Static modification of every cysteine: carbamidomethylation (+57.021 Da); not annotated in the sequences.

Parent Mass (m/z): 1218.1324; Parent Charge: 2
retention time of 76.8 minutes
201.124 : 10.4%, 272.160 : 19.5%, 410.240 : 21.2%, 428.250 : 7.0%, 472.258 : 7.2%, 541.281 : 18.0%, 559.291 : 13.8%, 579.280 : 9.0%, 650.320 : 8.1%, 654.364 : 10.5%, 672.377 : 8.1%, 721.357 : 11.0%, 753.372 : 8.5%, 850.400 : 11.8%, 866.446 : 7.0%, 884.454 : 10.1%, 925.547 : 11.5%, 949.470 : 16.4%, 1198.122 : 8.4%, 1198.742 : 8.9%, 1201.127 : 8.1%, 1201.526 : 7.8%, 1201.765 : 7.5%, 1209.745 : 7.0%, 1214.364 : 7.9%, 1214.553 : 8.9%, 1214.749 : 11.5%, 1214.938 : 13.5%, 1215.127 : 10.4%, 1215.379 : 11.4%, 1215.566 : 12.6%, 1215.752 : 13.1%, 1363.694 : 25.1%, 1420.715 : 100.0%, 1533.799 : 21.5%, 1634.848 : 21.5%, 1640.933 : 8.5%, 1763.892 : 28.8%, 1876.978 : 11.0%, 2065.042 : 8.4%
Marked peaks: 579.280: y5, 650.320: y6 +A, 721.357: y7 +A, 850.400: y8 +E, 949.470: y9 +V, 1363.694: y13, 1420.715: y14 +G, 1533.799: y15 +L, 1634.848: y16 +T, 1763.892: y17 +E, 1876.978: y18 +I, 2065.042: y20 +GM, 201.124: b2 +SI, 272.160: b3 +A, 428.250: b5 +VG, 559.291: b6 +M, 672.377: b7 +I, 410.240: b5-H2O, 541.281: b6-H2O, 654.364: b7-H2O, 884.454: b9-H2O
Peptide call: SIAVGMIETLGFPAVVEAADSMVK [very high, 99%]
Calculated mass: 2434.2488 Da
Share of listed intensity explained: 69%
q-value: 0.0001
Measured neutral mass: 2434.250 Da
Order taken from the database: S1-I2, F12-V15, D20-K24

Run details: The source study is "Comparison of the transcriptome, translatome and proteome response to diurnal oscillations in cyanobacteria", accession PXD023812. The material is from Synechocystis sp. PCC 6803 substr. GT-I. Digestion was done with trypsin. The measurements used Q Exactive HF as the mass spectrometer and HCD for fragmentation.